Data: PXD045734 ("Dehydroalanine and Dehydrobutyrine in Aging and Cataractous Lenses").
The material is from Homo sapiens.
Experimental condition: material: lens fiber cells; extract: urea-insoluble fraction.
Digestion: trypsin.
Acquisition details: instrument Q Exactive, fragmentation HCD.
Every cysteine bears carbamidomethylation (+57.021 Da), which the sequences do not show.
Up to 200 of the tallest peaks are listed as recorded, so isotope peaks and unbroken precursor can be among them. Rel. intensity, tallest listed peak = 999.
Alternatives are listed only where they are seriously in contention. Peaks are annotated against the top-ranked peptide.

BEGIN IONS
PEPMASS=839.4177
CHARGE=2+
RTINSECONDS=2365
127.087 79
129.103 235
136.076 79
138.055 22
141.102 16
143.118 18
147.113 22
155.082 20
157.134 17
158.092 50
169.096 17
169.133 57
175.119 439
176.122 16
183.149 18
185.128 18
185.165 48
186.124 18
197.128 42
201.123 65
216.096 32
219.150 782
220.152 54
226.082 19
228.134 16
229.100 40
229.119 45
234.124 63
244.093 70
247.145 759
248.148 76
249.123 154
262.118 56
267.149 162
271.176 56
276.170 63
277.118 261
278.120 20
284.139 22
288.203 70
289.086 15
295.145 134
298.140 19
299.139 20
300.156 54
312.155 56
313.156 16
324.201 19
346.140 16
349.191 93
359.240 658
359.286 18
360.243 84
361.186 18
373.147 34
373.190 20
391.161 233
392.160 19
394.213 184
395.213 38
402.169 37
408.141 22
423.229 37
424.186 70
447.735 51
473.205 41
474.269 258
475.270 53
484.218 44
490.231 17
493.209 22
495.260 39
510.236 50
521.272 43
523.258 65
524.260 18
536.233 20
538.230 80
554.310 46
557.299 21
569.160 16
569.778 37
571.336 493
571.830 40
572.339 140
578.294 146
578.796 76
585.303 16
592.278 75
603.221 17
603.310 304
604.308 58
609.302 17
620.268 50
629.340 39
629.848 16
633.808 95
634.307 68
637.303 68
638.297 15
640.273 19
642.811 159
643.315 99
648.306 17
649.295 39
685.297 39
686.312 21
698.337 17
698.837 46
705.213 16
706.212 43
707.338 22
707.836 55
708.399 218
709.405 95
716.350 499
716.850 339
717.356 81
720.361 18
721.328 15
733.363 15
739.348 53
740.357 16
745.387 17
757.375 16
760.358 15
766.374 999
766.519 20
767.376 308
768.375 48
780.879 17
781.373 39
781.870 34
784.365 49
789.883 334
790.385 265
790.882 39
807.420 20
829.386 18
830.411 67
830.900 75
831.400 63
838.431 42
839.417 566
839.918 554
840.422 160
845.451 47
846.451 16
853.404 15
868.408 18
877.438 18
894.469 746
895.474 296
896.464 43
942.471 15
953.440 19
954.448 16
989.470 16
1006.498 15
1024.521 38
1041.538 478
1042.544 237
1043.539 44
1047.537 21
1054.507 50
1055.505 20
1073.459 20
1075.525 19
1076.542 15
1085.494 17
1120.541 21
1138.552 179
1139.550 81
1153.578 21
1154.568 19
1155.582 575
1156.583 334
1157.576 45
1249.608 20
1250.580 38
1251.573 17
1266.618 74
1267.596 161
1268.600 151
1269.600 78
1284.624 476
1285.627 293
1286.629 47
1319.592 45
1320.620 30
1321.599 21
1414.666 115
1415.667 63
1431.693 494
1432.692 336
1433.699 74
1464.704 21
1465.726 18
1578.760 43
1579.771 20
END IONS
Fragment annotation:
| m/z | ion |
|---|---|
| 136.076 | Imm-Y |
| 157.134 | int(AL-CO) |
| 158.092 | y1-NH3+ |
| 175.119 | y1+ |
| 176.122 | y1+ 13C |
| 185.128 | int(AL) |
| 216.096 | int(EN-CO) |
| 219.150 | a2+ |
| 220.152 | a2+ 13C |
| 226.082 | int(EN-H2O) |
| 234.124 | int(NF-CO) |
| 244.093 | int(EN) |
| 247.145 | b2+ |
| 248.148 | b2+ 13C |
| 249.123 | int(FE-CO) |
| 262.118 | int(NF) |
| 267.149 | int(FF-CO) |
| 271.176 | y2-NH3+ |
| 276.170 | int(FK) |
| 277.118 | int(FE) |
| 278.120 | int(FE) 13C |
| 288.203 | y2+ |
| 295.145 | int(FF) |
| 300.156 | int(DAL) |
| 359.240 | y3+ |
| 360.243 | y3+ 13C |
| 391.161 | int(FEN) |
| 394.213 | b3+ |
| 395.213 | b3+ 13C |
| 408.141 | int(YED) |
| 424.186 | int(FFE) |
| 447.735 | y7++ |
| 474.269 | y4+ |
| 475.270 | y4+ 13C |
| 495.260 | a4+ |
| 521.272 | y8++ |
| 523.258 | b4+ |
| 524.260 | b4+ 13C |
| 536.233 | int(KYED) |
| 538.230 | int(FFEN) |
| 569.778 | y9-NH3++ |
| 578.294 | y9++ |
| 578.796 | y9++ 13C |
| 585.303 | y5-H2O+ |
| 603.310 | y5+ |
| 609.302 | a5+ |
| 620.268 | b5-NH3+ |
| 633.808 | y10-H2O++ |
| 634.307 | y10-H2O++ 13C |
| 637.303 | b5+ |
| 642.811 | y10++ |
| 643.315 | y10++ 13C |
| 707.338 | y11-H2O++ |
| 707.836 | y11-NH3++ |
| 716.350 | y11++ |
| 716.850 | y11++ 13C |
| 717.356 | y11++ 13C2 |
| 766.374 | y6+ |
| 767.376 | y6+ 13C |
| 768.375 | y6+ 13C2 |
| 780.879 | y12-H2O++ |
| 781.373 | y12-NH3++ |
| 781.870 | y12-NH3++ 13C |
| 784.365 | b6+ |
| 789.883 | y12++ |
| 790.385 | y12++ 13C |
| 790.882 | y12++ 13C2 |
| 830.411 | parent-H2O++ |
| 830.900 | parent-NH3++ |
| 831.400 | parent-NH3++ 13C |
| 839.417 | parent++ |
| 839.918 | parent++ 13C |
| 840.422 | parent++ 13C2 |
| 877.438 | y7-NH3+ |
| 894.469 | y7+ |
| 895.474 | y7+ 13C |
| 1041.538 | y8+ |
| 1042.544 | y8+ 13C |
| 1043.539 | y8+ 13C2 |
| 1047.537 | a8+ |
| 1075.525 | b8+ |
| 1138.552 | y9-NH3+ |
| 1139.550 | y9-NH3+ 13C |
| 1155.582 | y9+ |
| 1156.583 | y9+ 13C |
| 1157.576 | y9+ 13C2 |
| 1266.618 | y10-H2O+ |
| 1267.596 | y10-NH3+ |
| 1268.600 | y10-NH3+ 13C |
| 1269.600 | y10-NH3+ 13C2 |
| 1284.624 | y10+ |
| 1285.627 | y10+ 13C |
| 1286.629 | y10+ 13C2 |
| 1319.592 | b10+ |
| 1414.666 | y11-NH3+ |
| 1415.667 | y11-NH3+ 13C |
| 1431.693 | y11+ |
| 1432.692 | y11+ 13C |
| 1433.699 | y11+ 13C2 |
| 1578.760 | y12+ |
| 1579.771 | y12+ 13C |
Best hit: VFFENFKYEDALR
Match confidence: 99%
Chemical formula: C80H112N18O22; Calculated mass: 1676.8199 Da; Precursor error: +0.6 ppm; Explained intensity: 81%; Cleavages seen: 12 of 12; Protein: Periaxin (PRX, Q9BXM0); Residues: 70-82; Species: Homo sapiens; Observed mass: 1676.821 Da